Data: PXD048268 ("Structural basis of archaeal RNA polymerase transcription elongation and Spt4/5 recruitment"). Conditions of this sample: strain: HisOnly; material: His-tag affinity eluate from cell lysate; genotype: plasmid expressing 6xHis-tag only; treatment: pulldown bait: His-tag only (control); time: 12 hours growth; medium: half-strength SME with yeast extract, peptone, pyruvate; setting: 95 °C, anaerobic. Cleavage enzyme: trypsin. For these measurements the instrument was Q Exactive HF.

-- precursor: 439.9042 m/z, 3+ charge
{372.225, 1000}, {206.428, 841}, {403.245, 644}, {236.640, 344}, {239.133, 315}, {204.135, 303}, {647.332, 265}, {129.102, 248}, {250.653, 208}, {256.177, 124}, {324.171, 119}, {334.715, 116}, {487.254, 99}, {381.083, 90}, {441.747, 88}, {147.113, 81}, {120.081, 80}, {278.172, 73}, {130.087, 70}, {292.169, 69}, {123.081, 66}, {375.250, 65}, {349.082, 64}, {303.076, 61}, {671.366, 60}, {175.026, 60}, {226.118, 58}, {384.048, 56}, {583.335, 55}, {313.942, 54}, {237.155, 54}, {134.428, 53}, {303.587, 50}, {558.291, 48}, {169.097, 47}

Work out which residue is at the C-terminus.
K, that is, lysine.

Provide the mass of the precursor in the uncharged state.
Multiplying (m/z − 1.00728) by 3 gives a neutral mass of 1316.691 Da.

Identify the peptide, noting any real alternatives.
{"VRFPM[+15.9949]LADPAGK": "99%"}

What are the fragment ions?
120.08 (b2-17^2), 129.10 (y1-18), 130.09 (y1-17), 147.11 (y1), 169.10 (internal PA), 204.14 (y2), 226.12 (internal PAG), 250.65 (b4^2), 256.18 (b2), 324.17 (b5^2), 372.23 (y4), 375.25 (a3), 403.25 (b3), 487.25 (y5), 558.29 (y6), 583.34 (b5-64), 647.33 (b5), 671.37 (y7)